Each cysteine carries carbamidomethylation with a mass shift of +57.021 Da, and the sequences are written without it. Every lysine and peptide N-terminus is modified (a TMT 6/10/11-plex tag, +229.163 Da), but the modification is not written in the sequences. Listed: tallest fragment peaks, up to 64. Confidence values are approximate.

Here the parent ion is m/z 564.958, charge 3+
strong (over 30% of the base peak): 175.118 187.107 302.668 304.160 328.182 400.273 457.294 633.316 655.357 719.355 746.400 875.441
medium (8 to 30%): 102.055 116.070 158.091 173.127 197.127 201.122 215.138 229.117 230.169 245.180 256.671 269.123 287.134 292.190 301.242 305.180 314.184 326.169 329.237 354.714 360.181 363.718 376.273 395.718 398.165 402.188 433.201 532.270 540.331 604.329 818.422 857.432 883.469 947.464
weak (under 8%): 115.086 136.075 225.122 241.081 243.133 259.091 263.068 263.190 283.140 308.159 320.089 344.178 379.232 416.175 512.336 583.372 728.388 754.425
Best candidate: VAGM(ox)DVELTVEER
Probability: 99%
Formula: C68[13C]4H122N17[15N]O26S
Calculated monoisotopic mass: 1691.8603 Da
Bonds covered: 12 of 12
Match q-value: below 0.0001
Protein match: 14-3-3 protein epsilon (Ywhae, P62259)
Protein positions: 30-42
Organism: Mus musculus
Observed mass: 1691.852 Da
Order taken from the database: none
Peaks accounted for:
175.118: y1
304.160: y2
433.201: y3
532.270: y4
633.316: y5
746.400: y6
875.441: y7
329.237: b1
400.273: b2
457.294: b3
604.329: b4
719.355: b5
818.422: b6
947.464: b7
158.091: y1-NH3
287.134: y2-NH3
416.175: y3-NH3
308.159: y5-H2O++
728.388: y6-H2O
857.432: y7-H2O
540.331: b4-CH4SO
655.357: b5-CH4SO
754.425: b6-CH4SO
883.469: b7-CH4SO
301.242: a1
173.127: int TV-CO
197.127: int LT-H2O
201.122: int TV
215.138: int LT
225.122: int EL-H2O
229.117: int VE
241.081: int EE-H2O
243.133: int EL
259.091: int EE
263.068: int M(ox)D
320.089: int GM(ox)D
326.169: int ELT-H2O
344.178: int ELT
102.055: imm E
230.169: cleaved tag

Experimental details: Sample organism: Mus musculus. Sample details: material: CD4+ T cell blasts; extract: streptavidin affinity purification; mixed: p110δ-AviTag vs control pull-down, unstimulated vs TCR-stimulated. The digest was prepared with trypsin. MS instrument: Q Exactive Plus | fragmentation: HCD.